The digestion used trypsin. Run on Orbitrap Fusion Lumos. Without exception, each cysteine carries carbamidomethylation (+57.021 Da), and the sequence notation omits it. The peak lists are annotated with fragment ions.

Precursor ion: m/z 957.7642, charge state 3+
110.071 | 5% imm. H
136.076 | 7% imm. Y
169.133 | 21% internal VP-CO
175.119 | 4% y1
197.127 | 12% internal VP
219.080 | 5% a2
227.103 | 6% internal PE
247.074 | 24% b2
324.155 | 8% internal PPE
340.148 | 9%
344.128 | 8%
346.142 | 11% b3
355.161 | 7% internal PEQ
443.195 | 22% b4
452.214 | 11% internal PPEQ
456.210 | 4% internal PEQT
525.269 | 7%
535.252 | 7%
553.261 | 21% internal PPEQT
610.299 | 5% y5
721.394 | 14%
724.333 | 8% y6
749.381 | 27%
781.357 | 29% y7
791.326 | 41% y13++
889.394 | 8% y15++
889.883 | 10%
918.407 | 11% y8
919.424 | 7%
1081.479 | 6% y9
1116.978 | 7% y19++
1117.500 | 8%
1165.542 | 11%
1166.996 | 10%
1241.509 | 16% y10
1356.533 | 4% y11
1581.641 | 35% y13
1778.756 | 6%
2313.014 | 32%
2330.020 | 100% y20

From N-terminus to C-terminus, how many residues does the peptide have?
It contains 25 residues.

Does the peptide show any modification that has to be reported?
No modification to report.

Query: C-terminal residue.
Arginine [R].

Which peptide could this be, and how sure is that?
MDVPVPPEQTPVPQDCYHGNGQSYR (99%)